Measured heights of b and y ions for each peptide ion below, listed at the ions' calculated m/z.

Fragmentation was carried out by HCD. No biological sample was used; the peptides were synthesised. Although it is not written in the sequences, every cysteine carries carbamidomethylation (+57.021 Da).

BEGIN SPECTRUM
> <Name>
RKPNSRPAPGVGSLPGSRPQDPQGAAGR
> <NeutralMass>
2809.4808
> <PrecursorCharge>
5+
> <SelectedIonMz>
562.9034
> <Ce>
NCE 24
216.122, 1% <y5^2> | 303.178, 1% <y3> | 303.179, 1% <b8^3> | 328.677, 5% <y7^2> | 374.215, 1% <y4> | 387.560, 1% <b11^3> | 406.567, 3% <b12^3> | 431.236, 5% <y5> |
435.578, 15% <b13^3> | 454.265, 1% <b8^2> | 465.236, 55% <y14^3> | 473.272, 6% <b14^3> | 502.931, 3% <y15^3> | 505.623, 1% <b15^3> | 531.302, 3% <b10^2> | 580.836, 5% <b11^2> |
609.347, 8% <b12^2> | 620.313, 2% <y12^2> | 648.824, 6% <y13^2> | 652.863, 40% <b13^2> | 656.347, 5% <y7> | 680.712, 1% <b20^3> | 697.350, 100% <y14^2> | 709.405, 33% <b14^2> |
719.054, 5% <b21^3> | 753.892, 1% <y15^2> | 797.408, 1% <y16^2> | 813.098, 1% <b24^3> | 825.919, 1% <y17^2>
END SPECTRUM

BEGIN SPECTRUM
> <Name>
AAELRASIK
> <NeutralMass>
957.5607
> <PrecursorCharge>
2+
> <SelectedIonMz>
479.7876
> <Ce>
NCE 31
143.081, 46% <b2> | 147.113, 100% <y1> | 260.197, 14% <y2> | 271.158, 2% <b5^2> | 272.124, 15% <b3> | 344.229, 21% <y6^2> | 347.229, 3% <y3> | 350.193, 9% <b7^2> |
408.751, 23% <y7^2> | 418.266, 3% <y4> | 444.269, 50% <y8^2> | 541.309, 13% <b5> | 574.367, 16% <y5> | 687.451, 44% <y6> | 699.378, 84% <b7> | 812.462, 92% <b8> |
816.494, 74% <y7> | 887.531, 23% <y8>
END SPECTRUM

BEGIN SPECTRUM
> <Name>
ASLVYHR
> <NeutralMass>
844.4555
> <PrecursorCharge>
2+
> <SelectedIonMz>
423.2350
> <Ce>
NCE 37
159.076, 7% <b2> | 175.119, 100% <y1> | 312.178, 25% <y2> | 475.241, 87% <y3> | 574.310, 72% <y4> | 687.394, 25% <y5> | 774.426, 8% <y6>
END SPECTRUM

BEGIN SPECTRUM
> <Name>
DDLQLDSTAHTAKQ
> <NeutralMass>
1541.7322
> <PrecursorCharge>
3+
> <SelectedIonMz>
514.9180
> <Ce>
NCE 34
147.076, 100% <y1> | 231.061, 77% <b2> | 275.171, 20% <y2> | 292.661, 5% <y5^2> | 328.180, 4% <y6^2> | 344.145, 20% <b3> | 346.208, 10% <y3> | 378.704, 8% <y7^2> |
422.220, 24% <y8^2> | 447.256, 15% <y4> | 472.204, 5% <b4> | 479.733, 34% <y9^2> | 536.275, 49% <y10^2> | 584.315, 21% <y5> | 600.304, 8% <y11^2> | 655.352, 11% <y6> |
656.846, 3% <y12^2> | 756.400, 7% <y7> | 843.432, 14% <y8> | 958.459, 19% <y9> | 1071.543, 7% <y10>
END SPECTRUM